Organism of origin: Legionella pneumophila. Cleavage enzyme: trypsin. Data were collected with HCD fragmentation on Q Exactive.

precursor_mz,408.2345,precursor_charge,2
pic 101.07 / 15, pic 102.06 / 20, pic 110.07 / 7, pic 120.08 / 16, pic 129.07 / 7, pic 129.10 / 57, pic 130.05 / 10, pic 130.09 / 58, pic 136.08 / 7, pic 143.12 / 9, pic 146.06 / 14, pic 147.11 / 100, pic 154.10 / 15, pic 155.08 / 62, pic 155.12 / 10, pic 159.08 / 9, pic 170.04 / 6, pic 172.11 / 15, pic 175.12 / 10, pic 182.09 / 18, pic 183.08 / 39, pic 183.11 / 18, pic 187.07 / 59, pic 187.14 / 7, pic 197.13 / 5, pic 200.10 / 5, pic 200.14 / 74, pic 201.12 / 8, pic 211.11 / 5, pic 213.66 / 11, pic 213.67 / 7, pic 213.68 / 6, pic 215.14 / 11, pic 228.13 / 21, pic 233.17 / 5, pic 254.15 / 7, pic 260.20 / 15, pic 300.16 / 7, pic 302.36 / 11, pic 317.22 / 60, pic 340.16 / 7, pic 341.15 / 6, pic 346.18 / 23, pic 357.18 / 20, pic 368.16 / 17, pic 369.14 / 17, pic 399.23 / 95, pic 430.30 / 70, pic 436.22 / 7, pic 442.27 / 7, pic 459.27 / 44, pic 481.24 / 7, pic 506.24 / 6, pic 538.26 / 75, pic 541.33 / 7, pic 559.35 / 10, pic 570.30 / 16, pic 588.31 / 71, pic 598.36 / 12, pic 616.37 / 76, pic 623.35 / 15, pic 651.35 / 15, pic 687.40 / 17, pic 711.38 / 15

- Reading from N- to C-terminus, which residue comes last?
  Lysine (K).

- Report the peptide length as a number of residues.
  It contains 8 residues.

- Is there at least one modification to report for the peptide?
  No, nothing to report.

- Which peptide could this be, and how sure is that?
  {"QAGELGIK": "99%"}

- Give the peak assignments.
  a1+ = 101.07; E immonium = 102.06; int(AG) = 129.07; y1-H2O+ = 129.10; y1-NH3+ = 130.09; y1+ = 147.11; int(GE-CO) = 159.08; a2+ = 172.11; b2-H2O+ = 182.09; b2-NH3+ = 183.08; int(GE) = 187.07; b2+ = 200.10; y2+ = 260.20; int(GEL) = 300.16; y3+ = 317.22; b4-H2O+ = 368.16; b4-NH3+ = 369.14; precursor-H2O++ = 399.23; y4+ = 430.30; b5-H2O+ = 481.24; b6-H2O+ = 538.26; y5-H2O+ = 541.33; y5+ = 559.35; y6-H2O+ = 598.36; y6+ = 616.37; b7-H2O+ = 651.35; y7+ = 687.40
Likely interfering peptide: NLEIGNR, charge 2, m/z 408.22; its peaks: y1+ = 175.12; b2+ = 228.13; y3+ = 346.18; b3+ = 357.18; y4+ = 459.27; y5+ = 588.31